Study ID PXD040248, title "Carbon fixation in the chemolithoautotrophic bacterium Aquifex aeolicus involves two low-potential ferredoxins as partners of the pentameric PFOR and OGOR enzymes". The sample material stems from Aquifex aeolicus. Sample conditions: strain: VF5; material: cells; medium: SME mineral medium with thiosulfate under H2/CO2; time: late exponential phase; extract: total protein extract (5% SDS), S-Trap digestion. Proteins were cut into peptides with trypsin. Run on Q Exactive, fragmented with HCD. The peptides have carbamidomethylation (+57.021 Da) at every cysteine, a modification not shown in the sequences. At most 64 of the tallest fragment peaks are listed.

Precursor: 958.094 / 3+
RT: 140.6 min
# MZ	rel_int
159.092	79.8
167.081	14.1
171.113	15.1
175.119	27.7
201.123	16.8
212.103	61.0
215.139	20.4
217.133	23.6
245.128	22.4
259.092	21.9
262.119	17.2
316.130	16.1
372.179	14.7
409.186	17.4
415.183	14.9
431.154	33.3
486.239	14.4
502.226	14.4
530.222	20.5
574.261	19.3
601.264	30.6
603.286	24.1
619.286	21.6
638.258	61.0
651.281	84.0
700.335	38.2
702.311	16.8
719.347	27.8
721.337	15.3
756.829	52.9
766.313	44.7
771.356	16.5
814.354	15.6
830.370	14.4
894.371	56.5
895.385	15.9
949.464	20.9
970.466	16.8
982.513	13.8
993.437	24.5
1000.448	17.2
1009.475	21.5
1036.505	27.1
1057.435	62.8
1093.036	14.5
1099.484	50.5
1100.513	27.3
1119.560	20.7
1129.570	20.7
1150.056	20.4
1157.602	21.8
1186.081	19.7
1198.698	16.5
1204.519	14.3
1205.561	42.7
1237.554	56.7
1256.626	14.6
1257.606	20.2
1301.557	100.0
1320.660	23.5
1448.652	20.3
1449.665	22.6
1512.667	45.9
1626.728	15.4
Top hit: AVWEDVADNVFNPNPFYQQGGDM(ox)SR
Certainty: near certain, 99%
Mods: oxidation on M23
Elemental formula: C126H178N34O42S
Monoisotopic mass: 2871.2559 Da
Share of listed intensity explained: 64%
Cleavages seen: 15 of 24
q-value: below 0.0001
From protein: Sulfur oxidation protein SoxB (soxB, O67671)
Taxon: Aquifex aeolicus
Labelled peaks: 159.092 is imm(W) | 171.113 is b_2 | 175.119 is y_1 | 212.103 is int(NP) | 245.128 is y_2-NH3 | 262.119 is int(FN) | 316.130 is int(WE) | 409.186 is y_3 | 415.183 is int(EDVA) | 431.154 is int(WED) | 486.239 is b_4 | 530.222 is int(VWED) | 574.261 is y_6-CH4SO | 601.264 is b_5 | 619.286 is y_11-CH4SO²⁺ | 638.258 is y_6 | 651.281 is y_11²⁺ | 700.335 is b_6 | 702.311 is y_7-CH4SO | 756.829 is y_13²⁺ | 766.313 is y_7 | 771.356 is b_7 | 830.370 is y_8-CH4SO | 894.371 is y_8 | 993.437 is y_9-CH4SO | 1000.448 is b_9 | 1057.435 is y_9 | 1204.519 is y_10 | 1237.554 is y_11-CH4SO | 1301.557 is y_11 | 1448.652 is y_13-CH4SO | 1449.665 is y_13-CH4SO M+1 | 1512.667 is y_13